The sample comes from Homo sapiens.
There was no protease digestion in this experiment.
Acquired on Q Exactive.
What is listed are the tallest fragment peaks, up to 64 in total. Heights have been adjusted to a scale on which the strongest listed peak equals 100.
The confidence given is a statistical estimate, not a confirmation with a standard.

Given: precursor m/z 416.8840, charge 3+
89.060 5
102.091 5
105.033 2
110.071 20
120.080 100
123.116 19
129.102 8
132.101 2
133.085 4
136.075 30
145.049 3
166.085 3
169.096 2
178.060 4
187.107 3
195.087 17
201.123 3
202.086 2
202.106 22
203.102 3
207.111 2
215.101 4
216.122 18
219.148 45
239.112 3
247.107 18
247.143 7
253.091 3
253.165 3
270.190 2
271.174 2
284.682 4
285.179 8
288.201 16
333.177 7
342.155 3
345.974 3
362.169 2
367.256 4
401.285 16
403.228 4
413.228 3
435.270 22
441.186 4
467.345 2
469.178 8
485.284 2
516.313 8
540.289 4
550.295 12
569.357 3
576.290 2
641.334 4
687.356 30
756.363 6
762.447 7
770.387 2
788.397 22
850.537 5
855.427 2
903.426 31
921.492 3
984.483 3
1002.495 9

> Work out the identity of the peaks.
{"166.085": "y1 +F", "435.270": "y3 +LR", "550.295": "y4 +D", "687.356": "y5 +H", "788.397": "y6 +T", "903.426": "y7 +D", "1002.495": "y8 +V", "247.143": "b2 +VF", "770.387": "y6-H2O", "984.483": "y8-H2O", "219.148": "a2", "187.107": "VD-CO internal", "215.101": "VD internal", "239.112": "TH internal", "253.091": "HD internal", "270.190": "LR internal", "362.169": "FVD internal", "110.071": "imm(H)", "120.080": "imm(F)"}

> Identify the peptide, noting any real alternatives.
VFVDTHDLRF
Est. probability: 99%

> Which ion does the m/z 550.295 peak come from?
m/z 550.295, ion y4, the last 4 residues (DLRF), charge 1+.

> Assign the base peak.
The peak at m/z 120.080 comes from imm(F), that is, the immonium ion of phenylalanine.